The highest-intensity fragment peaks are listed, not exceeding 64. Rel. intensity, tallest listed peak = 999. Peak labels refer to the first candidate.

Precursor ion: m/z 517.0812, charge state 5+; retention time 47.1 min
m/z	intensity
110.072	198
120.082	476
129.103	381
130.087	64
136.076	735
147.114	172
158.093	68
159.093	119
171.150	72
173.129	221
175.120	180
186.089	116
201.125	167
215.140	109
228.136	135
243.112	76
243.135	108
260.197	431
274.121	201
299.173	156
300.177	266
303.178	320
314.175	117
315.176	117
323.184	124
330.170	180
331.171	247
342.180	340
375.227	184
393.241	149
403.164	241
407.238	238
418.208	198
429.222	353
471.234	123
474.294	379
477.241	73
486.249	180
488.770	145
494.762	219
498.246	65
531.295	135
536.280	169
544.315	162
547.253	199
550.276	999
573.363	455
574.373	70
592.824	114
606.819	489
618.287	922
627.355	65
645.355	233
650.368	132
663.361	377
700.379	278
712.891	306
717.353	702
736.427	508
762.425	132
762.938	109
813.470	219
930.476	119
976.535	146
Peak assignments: 175.120 = y1; 303.178 = y3; 418.208 = y4; 547.253 = y5; 618.287 = y6; 717.353 = y7; 930.476 = y9; 544.315 = b4; 645.355 = b5; 323.184 = b5^2; 429.222 = b7^2; 486.249 = b8^2; 550.276 = b9^2; 606.819 = b10^2; 663.361 = b11^2; 712.891 = b12^2; 762.425 = b13^2; 158.093 = y1-NH3; 627.355 = b5-H2O; 314.175 = b5-H2O^2; 477.241 = b8-H2O^2; 215.140 = internal LT; 228.136 = internal VQ; 243.112 = internal NQ; 342.180 = internal VQN; 110.072 = immonium H
Best candidate: RHHLTPDNQLLVVQNVVAEDAGR
Est. probability: 0.99
Chemical formula: C110H181N37O35
Theoretical neutral mass: 2580.3521 Da
Mass error: +6.8 ppm
Bond coverage: 16 of 22
Taxon: Homo sapiens
Measured neutral mass: 2580.370 Da

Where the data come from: Sample species: Homo sapiens. Fragmented by HCD.